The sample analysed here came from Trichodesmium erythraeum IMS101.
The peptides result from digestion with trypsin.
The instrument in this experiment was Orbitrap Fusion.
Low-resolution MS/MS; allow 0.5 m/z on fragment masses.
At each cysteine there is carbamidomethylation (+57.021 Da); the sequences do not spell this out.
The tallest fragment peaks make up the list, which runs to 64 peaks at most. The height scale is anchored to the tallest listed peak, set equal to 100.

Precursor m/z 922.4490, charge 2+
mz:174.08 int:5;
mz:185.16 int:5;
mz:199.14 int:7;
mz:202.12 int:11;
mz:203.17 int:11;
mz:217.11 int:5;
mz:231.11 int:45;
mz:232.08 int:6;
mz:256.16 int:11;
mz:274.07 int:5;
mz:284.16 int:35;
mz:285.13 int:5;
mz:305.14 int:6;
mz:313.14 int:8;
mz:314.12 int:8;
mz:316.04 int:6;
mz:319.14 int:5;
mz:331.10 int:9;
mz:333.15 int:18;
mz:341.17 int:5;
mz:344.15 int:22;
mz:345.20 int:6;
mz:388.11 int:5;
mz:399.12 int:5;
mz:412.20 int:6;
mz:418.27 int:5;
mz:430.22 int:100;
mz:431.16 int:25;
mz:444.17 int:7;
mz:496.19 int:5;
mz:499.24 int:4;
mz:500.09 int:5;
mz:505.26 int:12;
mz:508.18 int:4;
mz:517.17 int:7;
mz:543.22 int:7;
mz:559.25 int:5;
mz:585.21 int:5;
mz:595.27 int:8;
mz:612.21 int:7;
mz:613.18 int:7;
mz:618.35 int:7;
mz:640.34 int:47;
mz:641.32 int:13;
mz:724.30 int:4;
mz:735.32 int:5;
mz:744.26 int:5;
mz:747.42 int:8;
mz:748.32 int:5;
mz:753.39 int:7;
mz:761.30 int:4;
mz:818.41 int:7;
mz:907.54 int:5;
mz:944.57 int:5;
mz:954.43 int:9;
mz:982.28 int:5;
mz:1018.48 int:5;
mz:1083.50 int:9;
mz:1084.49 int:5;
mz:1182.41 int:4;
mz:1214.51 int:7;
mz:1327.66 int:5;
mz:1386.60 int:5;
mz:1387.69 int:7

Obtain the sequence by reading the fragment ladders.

The precursor appears at m/z 922.4490 with charge 2+; its neutral mass is 1842.883 Da.

Here is the y series, read from the C-terminus and starting from water plus a proton (19.018):
y2 333.15: +314.13 = possibly K/Q + W (order not shown)
y3 430.22: +97.07 = P
y4 543.22: +113.00 = L/I
y5 640.34: +97.12 = P
y6 753.39: +113.05 = L/I
y8 954.43: +201.04 = possibly N + S (order not shown)
y9 1083.50: +129.07 = E
y10 1214.51: +131.01 = M
y11 1327.66: +113.15 = L/I
Step from the last y ion to MH+: 516.23 = residues not identified by this step

Reading from the N-terminal end, the b series starts at a proton (1.007):
b2 202.12: +201.11 = possibly N + S (order not shown)
b3 331.10: +128.98 = E
b4 388.11: +57.01 = G
b5 517.17: +129.06 = E
b7 761.30: +244.13 = possibly D + E, or F + P, or L/I + M, or M(+15.99) + P (order not shown)

Together the steps give <201.11>EGELME<201.04>LPLP<314.13>, with each open stretch written as its mass. L = Leu or Ile.

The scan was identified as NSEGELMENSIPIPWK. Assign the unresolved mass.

201.11: NS, 201.075 by calculation
201.04: NS, 201.075 by calculation
314.13: WK, 314.174 by calculation
Peptide mass: 1842.882 Da (calculated).

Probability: 0.99
Annotation: 333.15: y2, 430.22: y3, 543.22: y4, 640.34: y5, 753.39: y6, 954.43: y8, 1083.50: y9, 1214.51: y10, 1327.66: y11, 202.12: b2, 331.10: b3, 388.11: b4, 517.17: b5, 761.30: b7, 316.04: y2-17, 412.20: y3-18, 735.32: y6-18, 185.16: b2-17, 313.14: b3-18, 499.24: b5-18, 500.09: b5-17, 612.21: b6-18, 744.26: b7-17, 174.08: a2, 1386.60: a13, 431.16: y3 M+1, 641.32: y5 M+1, 1084.49: y9 M+1